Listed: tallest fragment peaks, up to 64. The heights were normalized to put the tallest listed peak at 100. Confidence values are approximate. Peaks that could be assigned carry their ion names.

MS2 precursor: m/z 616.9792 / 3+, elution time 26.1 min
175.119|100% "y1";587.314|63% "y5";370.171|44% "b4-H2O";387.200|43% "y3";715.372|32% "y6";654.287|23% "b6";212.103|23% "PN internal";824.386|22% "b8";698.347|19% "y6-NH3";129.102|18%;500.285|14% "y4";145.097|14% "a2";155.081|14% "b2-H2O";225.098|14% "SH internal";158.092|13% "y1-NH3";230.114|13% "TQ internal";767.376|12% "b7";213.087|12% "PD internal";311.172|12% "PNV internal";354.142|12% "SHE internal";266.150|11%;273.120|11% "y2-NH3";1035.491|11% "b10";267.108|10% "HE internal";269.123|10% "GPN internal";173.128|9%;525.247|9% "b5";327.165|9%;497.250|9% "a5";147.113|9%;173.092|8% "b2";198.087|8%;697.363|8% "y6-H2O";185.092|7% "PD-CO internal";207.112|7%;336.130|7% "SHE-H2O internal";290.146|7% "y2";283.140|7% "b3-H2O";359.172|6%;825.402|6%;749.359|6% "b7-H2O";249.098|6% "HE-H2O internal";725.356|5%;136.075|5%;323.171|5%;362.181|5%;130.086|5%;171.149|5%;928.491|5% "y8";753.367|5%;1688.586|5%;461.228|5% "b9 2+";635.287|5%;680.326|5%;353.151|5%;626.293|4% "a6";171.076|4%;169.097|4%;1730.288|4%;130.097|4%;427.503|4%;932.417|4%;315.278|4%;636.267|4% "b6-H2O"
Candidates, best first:
1. ATQSHELGPNVQSLPDR: confident, 99%
Mods: none
Molecular formula: C77H125N25O28
Calculated mass: 1847.9126 Da
Mass error: +1.7 ppm
Intensity explained: 79%
Bonds covered: 13 of 16
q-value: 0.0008
Precursor neutral mass: 1847.916 Da
Order taken from the database: A1-T2, Q3-H5

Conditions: Digest: trypsin. These are HCD spectra.